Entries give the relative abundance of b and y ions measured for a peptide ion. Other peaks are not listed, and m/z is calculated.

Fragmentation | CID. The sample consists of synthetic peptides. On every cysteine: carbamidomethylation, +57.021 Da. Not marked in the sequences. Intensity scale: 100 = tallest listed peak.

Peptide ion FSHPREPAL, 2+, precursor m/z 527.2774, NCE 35
203.139 Th, 1 <y2>;
235.108 Th, 2 <b2>;
235.113 Th, 2 <b4++>;
293.171 Th, 1 <y5++>;
300.192 Th, 4 <y3>;
313.164 Th, 1 <b5++>;
341.698 Th, 3 <y6++>;
372.167 Th, 21 <b3>;
410.227 Th, 100 <y7++>;
426.212 Th, 3 <b7++>;
429.234 Th, 1 <y4>;
453.743 Th, 8 <y8++>;
461.730 Th, 20 <b8++>;
469.219 Th, 1 <b4>;
585.336 Th, 3 <y5>;
625.320 Th, 2 <b5>;
682.388 Th, 90 <y6>;
754.363 Th, 6 <b6>;
819.447 Th, 5 <y7>;
851.416 Th, 1 <b7>;
906.479 Th, 1 <y8>;
922.453 Th, 2 <b8>

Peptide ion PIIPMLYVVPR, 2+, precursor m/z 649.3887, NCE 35
211.144 Th, 17 <b2>;
272.172 Th, 3 <y2>;
317.190 Th, 1 <y5++>;
324.228 Th, 25 <b3>;
371.240 Th, 3 <y3>;
421.281 Th, 1 <b4>;
439.252 Th, 1 <y7++>;
470.309 Th, 3 <y4>;
487.778 Th, 5 <y8++>;
544.320 Th, 17 <y9++>;
552.321 Th, 2 <b5>;
600.862 Th, 1 <y10++>;
633.372 Th, 7 <y5>;
665.405 Th, 3 <b6>;
746.456 Th, 3 <y6>;
828.469 Th, 3 <b7>;
877.496 Th, 2 <y7>;
927.537 Th, 3 <b8>;
974.549 Th, 100 <y8>;
1026.606 Th, 4 <b9>;
1087.633 Th, 11 <y9>;
1123.658 Th, 1 <b10>;
1200.717 Th, 1 <y10>

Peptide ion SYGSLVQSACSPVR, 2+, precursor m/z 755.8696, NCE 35
251.103 Th, 2 <b2>;
274.187 Th, 1 <y2>;
308.124 Th, 2 <b3>;
371.240 Th, 15 <y3>;
395.156 Th, 3 <b4>;
452.719 Th, 1 <y8++>;
458.272 Th, 32 <y4>;
502.253 Th, 1 <y9++>;
508.240 Th, 10 <b5>;
558.795 Th, 1 <y10++>;
602.311 Th, 2 <y11++>;
607.309 Th, 21 <b6>;
618.303 Th, 34 <y5>;
630.822 Th, 16 <y12++>;
689.340 Th, 32 <y6>;
712.354 Th, 1 <y13++>;
735.367 Th, 17 <b7>;
776.372 Th, 64 <y7>;
822.399 Th, 8 <b8>;
893.436 Th, 8 <b9>;
904.431 Th, 100 <y8>;
1003.499 Th, 52 <y9>;
1053.467 Th, 13 <b10>;
1116.583 Th, 10 <y10>;
1140.499 Th, 8 <b11>;
1203.615 Th, 2 <y11>;
1237.552 Th, 1 <b12>;
1260.636 Th, 6 <y12>;
1336.620 Th, 6 <b13>

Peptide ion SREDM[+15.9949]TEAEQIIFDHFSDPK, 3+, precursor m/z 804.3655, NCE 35
244.140 Th, 4 <b2>;
244.166 Th, 4 <y2>;
297.150 Th, 1 <y5++>;
318.126 Th, 1 <b5++>;
359.193 Th, 1 <y3>;
368.650 Th, 1 <b6++>;
373.183 Th, 1 <b3>;
423.193 Th, 1 <y7++>;
446.225 Th, 4 <y4>;
488.210 Th, 1 <b4>;
496.727 Th, 1 <y8++>;
533.211 Th, 1 <b9++>;
553.269 Th, 1 <y9++>;
593.293 Th, 1 <y5>;
597.241 Th, 4 <b10++>;
609.811 Th, 1 <y10++>;
635.245 Th, 1 <b5>;
653.783 Th, 2 <b11++>;
710.325 Th, 4 <b12++>;
730.352 Th, 2 <y6>;
736.293 Th, 1 <b6>;
738.362 Th, 4 <y12++>;
773.880 Th, 3 <y13++>;
783.859 Th, 3 <b13++>;
838.402 Th, 2 <y14++>;
841.372 Th, 1 <b14++>;
845.379 Th, 2 <y7>;
865.336 Th, 2 <b7>;
909.902 Th, 1 <b15++>;
936.373 Th, 2 <b8>;
962.443 Th, 1 <y16++>;
983.436 Th, 4 <b16++>;
992.447 Th, 11 <y8>;
1019.957 Th, 1 <y17++>;
1026.952 Th, 2 <b17++>;
1065.415 Th, 1 <b9>;
1084.465 Th, 100 <b18++>;
1084.478 Th, 100 <y18++>;
1105.531 Th, 3 <y9>;
1132.992 Th, 1 <b19++>;
1162.529 Th, 2 <y19++>;
1193.474 Th, 1 <b10>;
1218.615 Th, 1 <y10>;
1306.558 Th, 1 <b11>;
1346.674 Th, 1 <y11>;
1419.642 Th, 1 <b12>;
1475.717 Th, 1 <y12>;
1566.710 Th, 1 <b13>;
1681.737 Th, 1 <b14>